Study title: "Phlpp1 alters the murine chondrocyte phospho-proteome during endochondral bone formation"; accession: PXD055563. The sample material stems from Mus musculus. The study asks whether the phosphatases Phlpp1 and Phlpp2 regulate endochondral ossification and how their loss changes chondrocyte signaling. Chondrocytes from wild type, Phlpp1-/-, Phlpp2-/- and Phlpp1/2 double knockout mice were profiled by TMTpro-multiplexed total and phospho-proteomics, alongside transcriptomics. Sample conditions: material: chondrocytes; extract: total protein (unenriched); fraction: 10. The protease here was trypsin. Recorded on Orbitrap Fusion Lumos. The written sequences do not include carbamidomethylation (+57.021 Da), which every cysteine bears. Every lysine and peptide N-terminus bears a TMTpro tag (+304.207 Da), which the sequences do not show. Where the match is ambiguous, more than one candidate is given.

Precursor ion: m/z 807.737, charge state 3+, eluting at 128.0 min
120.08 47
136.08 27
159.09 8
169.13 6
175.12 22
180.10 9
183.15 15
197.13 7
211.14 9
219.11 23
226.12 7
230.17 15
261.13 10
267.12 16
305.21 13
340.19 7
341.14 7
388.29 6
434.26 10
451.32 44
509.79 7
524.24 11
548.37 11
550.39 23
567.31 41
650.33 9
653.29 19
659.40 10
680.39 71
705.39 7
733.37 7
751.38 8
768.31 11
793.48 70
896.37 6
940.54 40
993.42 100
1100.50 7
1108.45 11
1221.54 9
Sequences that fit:
  FDLIFLM[Oxidation]LDPQDEAYDR | 0.99
Chemical formula: C104[13C]7H166N22[15N]2O34S
Matched intensity: 66%
Cleavages seen: 12 of 16
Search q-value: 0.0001
Taxon: Mus musculus
What each peak is: imm. F (120.08) | imm. Y (136.08) | y1 (175.12) | int. PQ (226.12) | int. LM[Oxidation] (261.13) | tag ion (305.21) | int. DPQ (341.14) | y4 (524.24) | b2 (567.31) | y5 (653.29) | b3 (680.39) | y6 (768.31) | b4 (793.48) | y7 (896.37) | b5 (940.54) | y8 (993.42) | y9 (1108.45) | y10 (1221.54)